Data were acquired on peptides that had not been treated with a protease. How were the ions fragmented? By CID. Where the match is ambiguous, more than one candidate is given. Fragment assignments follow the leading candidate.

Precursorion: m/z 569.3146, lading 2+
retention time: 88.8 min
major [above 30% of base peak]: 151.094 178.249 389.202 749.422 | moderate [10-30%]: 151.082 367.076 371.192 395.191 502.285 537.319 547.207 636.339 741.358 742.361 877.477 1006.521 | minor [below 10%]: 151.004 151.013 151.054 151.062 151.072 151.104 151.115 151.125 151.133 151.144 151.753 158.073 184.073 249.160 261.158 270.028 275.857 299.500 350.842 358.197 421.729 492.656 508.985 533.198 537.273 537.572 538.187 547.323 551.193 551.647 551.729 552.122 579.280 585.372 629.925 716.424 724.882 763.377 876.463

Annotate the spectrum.
389.20 -> y3 | 502.29 -> y4 | 537.27 -> b4 | 636.34 -> b5 | 749.42 -> b6 | 877.48 -> b7 | 1006.52 -> b8 | 371.19 -> y3-18 | 249.16 -> a2

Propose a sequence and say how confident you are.
1) IYPYVIQEL, probability 0.95

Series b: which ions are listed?
b4, b5, b6, b7 and b8.

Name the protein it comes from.
Cytochrome c oxidase subunit 5A, mitochondrial (COX5A, P20674), residues 122 to 130.

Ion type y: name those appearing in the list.
y3 and y4.